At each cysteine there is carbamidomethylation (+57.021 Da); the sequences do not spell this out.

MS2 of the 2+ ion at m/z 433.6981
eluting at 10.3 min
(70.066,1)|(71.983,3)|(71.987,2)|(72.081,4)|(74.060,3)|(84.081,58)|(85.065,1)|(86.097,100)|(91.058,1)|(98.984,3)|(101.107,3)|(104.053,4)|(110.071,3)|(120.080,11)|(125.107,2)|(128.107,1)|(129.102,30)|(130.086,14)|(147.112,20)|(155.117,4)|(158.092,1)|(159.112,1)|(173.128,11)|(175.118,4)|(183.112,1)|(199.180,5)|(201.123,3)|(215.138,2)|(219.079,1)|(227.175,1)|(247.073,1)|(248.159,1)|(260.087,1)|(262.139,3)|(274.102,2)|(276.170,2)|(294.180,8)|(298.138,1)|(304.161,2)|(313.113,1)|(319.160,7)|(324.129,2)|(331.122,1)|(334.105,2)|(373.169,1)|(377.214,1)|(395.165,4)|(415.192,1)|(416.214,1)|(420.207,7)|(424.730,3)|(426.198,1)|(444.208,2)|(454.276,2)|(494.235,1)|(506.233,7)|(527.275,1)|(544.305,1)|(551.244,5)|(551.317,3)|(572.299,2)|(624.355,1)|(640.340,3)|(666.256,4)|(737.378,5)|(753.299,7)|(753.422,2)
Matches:
1. LSDMTGDK, probability 99%
Modified residues: none; Calculated monoisotopic mass: 865.3851 Da; Precursor mass error: -4.0 ppm; Bond coverage: 7 of 7; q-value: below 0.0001; Precursor neutral mass: 865.382 Da; Order not fixed by the main ion series: none
Ion assignments: 86.097 imm. L/I, 84.081 imm. K-NH3, 129.102 y1-H2O, 147.112 y1, 130.086 y1-NH3, 173.128 a2, 420.207 y4, 319.160 y3, 753.299 y7, 551.244 y5, 104.053 imm. M, 201.123 b2, 262.139 y2, 74.060 imm. T, 101.107 imm. K, 274.102 internal TGD, 334.105 internal SDM, 219.079 internal DM-CO, 183.112 b2-H2O, 247.073 internal DM, 298.138 b3-H2O

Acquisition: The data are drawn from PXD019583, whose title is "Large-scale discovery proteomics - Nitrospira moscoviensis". Source organism: Nitrospira moscoviensis. Experimental condition: run type: fraction series; strain: M-1; genome: NZ_CP011801.1; material: cells; medium: NOB mineral salts medium with nitrite; setting: membrane bioreactor, steady state; extract: soluble protein fraction, high pH reversed-phase fractionated; fraction: high pH fraction 8. Protease for the digest: trypsin. Measurements were performed with Q Exactive as the instrument.